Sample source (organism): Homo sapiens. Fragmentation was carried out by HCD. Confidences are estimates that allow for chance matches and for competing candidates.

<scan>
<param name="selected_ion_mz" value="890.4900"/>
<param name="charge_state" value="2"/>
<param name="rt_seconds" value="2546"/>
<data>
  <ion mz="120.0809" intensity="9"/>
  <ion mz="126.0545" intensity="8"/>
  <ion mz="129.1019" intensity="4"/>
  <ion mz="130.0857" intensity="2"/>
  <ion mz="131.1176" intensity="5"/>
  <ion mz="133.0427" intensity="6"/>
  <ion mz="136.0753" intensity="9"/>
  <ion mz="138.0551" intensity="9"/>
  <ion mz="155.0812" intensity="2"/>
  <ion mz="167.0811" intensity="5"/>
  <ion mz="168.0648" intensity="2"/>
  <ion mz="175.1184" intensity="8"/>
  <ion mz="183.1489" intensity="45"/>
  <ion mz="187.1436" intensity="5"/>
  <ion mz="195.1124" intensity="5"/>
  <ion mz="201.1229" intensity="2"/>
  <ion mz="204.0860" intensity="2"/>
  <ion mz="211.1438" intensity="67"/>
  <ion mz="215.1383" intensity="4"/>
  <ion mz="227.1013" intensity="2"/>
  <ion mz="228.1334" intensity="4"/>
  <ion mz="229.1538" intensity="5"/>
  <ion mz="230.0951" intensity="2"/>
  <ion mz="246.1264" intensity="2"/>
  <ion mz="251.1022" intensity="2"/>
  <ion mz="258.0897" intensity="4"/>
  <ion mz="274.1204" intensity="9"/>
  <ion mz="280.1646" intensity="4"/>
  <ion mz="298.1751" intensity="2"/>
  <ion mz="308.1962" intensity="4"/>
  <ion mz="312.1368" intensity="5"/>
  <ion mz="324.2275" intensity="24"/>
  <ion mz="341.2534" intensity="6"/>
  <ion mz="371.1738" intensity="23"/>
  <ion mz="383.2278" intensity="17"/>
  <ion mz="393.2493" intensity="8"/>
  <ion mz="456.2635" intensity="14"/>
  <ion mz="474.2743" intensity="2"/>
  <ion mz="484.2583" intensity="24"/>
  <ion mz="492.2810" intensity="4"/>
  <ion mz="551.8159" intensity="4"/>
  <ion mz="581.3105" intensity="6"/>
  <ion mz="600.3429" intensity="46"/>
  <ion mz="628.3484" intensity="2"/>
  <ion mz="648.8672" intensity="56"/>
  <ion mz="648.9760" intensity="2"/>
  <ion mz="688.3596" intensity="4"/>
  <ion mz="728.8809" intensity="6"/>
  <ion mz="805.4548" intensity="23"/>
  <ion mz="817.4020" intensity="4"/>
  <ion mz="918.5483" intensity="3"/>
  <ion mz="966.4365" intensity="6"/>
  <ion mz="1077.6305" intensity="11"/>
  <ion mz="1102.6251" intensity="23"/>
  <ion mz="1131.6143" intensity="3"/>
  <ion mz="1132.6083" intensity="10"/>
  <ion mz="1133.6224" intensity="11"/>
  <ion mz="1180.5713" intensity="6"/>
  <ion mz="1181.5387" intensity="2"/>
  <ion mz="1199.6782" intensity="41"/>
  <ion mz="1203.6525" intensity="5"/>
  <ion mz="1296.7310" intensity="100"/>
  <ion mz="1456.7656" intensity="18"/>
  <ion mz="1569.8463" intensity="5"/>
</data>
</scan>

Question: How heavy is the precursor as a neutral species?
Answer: That works out to 1778.965 Da: (m/z − 1.00728) × 2.

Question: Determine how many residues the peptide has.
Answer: Length: 16 residues.

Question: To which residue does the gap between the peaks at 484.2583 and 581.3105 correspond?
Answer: The match is proline (P): gap 97.0522, residue mass 97.0528.

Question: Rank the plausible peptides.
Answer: PIIC(+57.02)PPPSIPTFATLR
Estimated confidence: 90%

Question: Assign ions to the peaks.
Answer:
ion	m/z
Imm-F	120.0809
Imm-C(cam)	133.0427
y1	175.1184
a2	183.1489
internal TL-CO	187.1436
internal PP	195.1124
internal SI	201.1229
b2	211.1438
internal TL	215.1383
internal C(+57.02)P-CO	230.0951
internal IC(+57.02)-CO	246.1264
internal C(+57.02)P	258.0897
internal IC(+57.02)	274.1204
internal PSI-H2O	280.1646
internal PSI	298.1751
b3	324.2275
internal IC(+57.02)P	371.1738
a4	456.2635
b4	484.2583
internal PPPSI	492.2810
y10²⁺	551.8159
b5	581.3105
y11²⁺	600.3429
y12²⁺	648.8672
y13²⁺	728.8809
y7	805.4548
y8	918.5483
y10	1102.6251
y11	1199.6782
y12	1296.7310
y13	1456.7656
y14	1569.8463